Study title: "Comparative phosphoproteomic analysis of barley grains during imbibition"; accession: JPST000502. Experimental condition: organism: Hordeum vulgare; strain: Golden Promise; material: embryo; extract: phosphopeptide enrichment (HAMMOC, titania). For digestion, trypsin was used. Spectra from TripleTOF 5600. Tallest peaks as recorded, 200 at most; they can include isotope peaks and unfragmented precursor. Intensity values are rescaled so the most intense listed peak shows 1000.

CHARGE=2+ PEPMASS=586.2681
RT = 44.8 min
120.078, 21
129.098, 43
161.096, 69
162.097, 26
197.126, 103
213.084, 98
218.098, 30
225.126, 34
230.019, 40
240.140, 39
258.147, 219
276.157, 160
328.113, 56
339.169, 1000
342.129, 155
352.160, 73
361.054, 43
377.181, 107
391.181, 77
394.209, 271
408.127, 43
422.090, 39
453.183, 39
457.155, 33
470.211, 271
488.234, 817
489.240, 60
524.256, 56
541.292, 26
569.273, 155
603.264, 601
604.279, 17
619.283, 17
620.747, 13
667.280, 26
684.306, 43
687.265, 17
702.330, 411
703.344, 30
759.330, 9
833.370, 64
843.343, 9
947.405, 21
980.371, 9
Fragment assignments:
a2 197.126
b2 225.126
y2-H2O 258.147
y2 276.157
DPD internal 328.113
b3 339.169
PDE internal 342.129
y3 391.181
b4-NH3 453.183
DPDE internal 457.155
b4 470.211
y4 488.234
y4 isotope 489.240
b5 569.273
y5 603.264
b6-NH3 667.280
b6 684.306
y6 702.330
y7 833.370
y8 947.405
Sequence: [-17.0265]-QLNMVDPDEK (confidence 0.99)
Mods: cyclisation to pyroglutamate on the N-terminus
Elemental formula: C49H78N12O19S
Precursor mass error: -0.9 ppm
Matched intensity: 79%
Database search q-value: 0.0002